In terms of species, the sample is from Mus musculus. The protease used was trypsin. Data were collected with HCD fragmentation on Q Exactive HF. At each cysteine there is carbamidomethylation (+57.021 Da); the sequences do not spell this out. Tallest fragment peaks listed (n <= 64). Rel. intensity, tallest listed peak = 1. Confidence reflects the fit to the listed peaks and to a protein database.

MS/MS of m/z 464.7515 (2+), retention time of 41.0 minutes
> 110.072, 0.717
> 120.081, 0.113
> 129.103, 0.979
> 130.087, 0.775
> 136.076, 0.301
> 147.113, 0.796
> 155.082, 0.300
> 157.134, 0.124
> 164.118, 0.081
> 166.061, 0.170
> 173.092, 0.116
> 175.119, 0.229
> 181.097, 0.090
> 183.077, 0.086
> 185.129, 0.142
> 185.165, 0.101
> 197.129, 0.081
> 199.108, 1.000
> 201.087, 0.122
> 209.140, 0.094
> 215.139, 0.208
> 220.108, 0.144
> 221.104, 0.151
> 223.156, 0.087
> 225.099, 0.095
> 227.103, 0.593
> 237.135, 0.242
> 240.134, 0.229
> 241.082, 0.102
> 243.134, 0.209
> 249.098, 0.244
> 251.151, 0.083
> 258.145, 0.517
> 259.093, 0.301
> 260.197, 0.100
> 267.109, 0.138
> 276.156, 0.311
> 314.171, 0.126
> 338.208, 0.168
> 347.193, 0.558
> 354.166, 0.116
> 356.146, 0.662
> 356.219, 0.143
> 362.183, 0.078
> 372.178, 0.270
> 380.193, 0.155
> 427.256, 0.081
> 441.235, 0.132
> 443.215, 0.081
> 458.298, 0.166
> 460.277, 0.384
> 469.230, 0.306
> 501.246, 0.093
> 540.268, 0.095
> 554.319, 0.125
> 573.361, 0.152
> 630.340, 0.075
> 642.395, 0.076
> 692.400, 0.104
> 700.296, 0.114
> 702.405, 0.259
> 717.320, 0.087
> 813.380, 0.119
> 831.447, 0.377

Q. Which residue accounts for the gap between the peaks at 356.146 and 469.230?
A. gap=113.084; residue=leucine or isoleucine (L/I); residue mass=113.084

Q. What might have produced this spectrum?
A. {"PEEILAEK": "fairly high, 90%"}

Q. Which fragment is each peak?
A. 129.103 [y1-H2O+] | 130.087 [y1-NH3+] | 147.113 [y1+] | 157.134 [internal LA-CO] | 173.092 [internal AE-CO] | 183.077 [internal AE-H2O] | 185.129 [internal LA] | 199.108 [a2+] | 201.087 [internal AE] | 215.139 [internal EI-CO] | 227.103 [b2+] | 241.082 [internal EE-H2O] | 243.134 [internal EI] | 258.145 [y2-H2O+] | 259.093 [internal EE] | 276.156 [y2+] | 314.171 [internal LAE] | 338.208 [internal EIL-H2O] | 347.193 [y3+] | 354.166 [internal EEI-H2O] | 356.146 [b3+] | 356.219 [internal EIL] | 372.178 [internal EEI] | 427.256 [internal EILA] | 441.235 [a4+] | 460.277 [y4+] | 469.230 [b4+] | 573.361 [y5+] | 702.405 [y6+] | 831.447 [y7+]

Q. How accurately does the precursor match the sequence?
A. The theoretical m/z is 464.7529, which gives an error of -3.1 ppm.

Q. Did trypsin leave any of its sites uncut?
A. Missed cleavages: none.

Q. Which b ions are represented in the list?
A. b2, b3 and b4.

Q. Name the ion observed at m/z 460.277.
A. Ion: y4+. m/z: 460.277. Corresponds to the last 4 residues (LAEK), charge 1+.